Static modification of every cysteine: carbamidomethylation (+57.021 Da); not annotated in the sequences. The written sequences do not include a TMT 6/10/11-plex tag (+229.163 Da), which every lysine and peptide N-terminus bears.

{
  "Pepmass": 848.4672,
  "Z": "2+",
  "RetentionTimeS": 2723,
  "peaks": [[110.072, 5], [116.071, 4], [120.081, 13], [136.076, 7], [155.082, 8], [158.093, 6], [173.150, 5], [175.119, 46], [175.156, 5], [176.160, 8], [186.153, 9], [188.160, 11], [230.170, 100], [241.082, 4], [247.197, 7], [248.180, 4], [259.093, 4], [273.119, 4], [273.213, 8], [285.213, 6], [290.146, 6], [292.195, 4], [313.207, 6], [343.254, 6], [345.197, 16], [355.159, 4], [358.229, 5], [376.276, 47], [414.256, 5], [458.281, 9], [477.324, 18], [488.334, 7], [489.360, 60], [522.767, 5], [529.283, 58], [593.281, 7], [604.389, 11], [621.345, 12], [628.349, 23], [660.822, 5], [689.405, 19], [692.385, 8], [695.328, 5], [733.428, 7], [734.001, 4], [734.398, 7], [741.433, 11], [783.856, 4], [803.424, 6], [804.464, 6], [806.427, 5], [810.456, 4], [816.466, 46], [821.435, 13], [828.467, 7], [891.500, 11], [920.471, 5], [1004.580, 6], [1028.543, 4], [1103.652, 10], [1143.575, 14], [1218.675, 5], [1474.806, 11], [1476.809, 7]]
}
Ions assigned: y1 +K = 376.276; y2 +I = 489.360; y3 +D = 604.389; y4 +E = 733.428; y5 +A = 804.464; y6 +S = 891.500; y7 +L = 1004.580; y8 +V = 1103.652; y9 +D = 1218.675; b3 +M(ox)TD = 593.281; b2-CH4SO = 414.256; b3-CH4SO = 529.283; b4-CH4SO = 628.349; b5-CH4SO = 741.433; b6-CH4SO = 828.467; b8-CH4SO = 1028.543; b9-CH4SO = 1143.575; precursor-CH4SO²⁺ = 816.466; intact tag = 230.170
Possible peptides:
#1 M(ox)TDVLSAEDIK: high, 99%
Error: +1.9 ppm
Source protein: Parvalbumin alpha (Pvalb, P32848)
Protein positions: 3-13
Organism: Mus musculus
Neutral mass: 1694.920 Da
Cleavage: one end was not made by the enzyme
Order not shown by the fragments: M1-T2

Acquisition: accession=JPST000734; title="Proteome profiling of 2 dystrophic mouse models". Organism: Mus musculus. Conditions of this sample: strain: C57BL/6 background; material: tibialis anterior muscle; health: mixed: healthy and Duchenne muscular dystrophy models; time: 16 weeks of age; multiplexed genotypes: wild type, mdx, mdx52 (3 mice each); fraction: IEF fraction 20. For digestion, trypsin was used. How were the spectra acquired? On Q Exactive, using HCD.